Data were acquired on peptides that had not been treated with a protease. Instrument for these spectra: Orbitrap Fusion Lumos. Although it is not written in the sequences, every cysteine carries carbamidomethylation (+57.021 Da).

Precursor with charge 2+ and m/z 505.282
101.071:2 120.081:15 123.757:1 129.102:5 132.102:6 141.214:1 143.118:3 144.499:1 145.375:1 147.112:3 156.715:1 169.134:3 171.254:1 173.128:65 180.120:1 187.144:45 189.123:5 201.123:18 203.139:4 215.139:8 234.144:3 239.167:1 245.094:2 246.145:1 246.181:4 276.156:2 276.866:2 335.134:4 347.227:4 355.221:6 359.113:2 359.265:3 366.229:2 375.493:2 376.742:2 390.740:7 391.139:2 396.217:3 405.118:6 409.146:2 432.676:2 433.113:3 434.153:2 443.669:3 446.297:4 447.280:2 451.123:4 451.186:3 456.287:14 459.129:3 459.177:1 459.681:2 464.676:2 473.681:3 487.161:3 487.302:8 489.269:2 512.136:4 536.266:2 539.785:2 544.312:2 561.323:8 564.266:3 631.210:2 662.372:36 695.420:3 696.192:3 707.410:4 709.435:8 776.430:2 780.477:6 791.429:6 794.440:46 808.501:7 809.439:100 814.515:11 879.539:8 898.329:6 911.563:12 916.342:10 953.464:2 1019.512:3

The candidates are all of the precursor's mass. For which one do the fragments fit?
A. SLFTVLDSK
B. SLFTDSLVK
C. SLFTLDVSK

B, namely SLFTDSLVK. Matched fragment ions of the b and y series: 7 for A, 9 for B and 7 for C.

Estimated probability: 99%
Annotated peaks:
ion	m/z
y7	809.439
a2	173.128
y6	662.372
b2	201.123
F immonium	120.081
y5	561.323
y4-NH3^2+	215.139
y7-H2O	791.429
y1-H2O	129.102
y4	446.297
y2	246.181
b5	564.266
y1	147.112
y7-H2O^2+	396.217
y3	359.265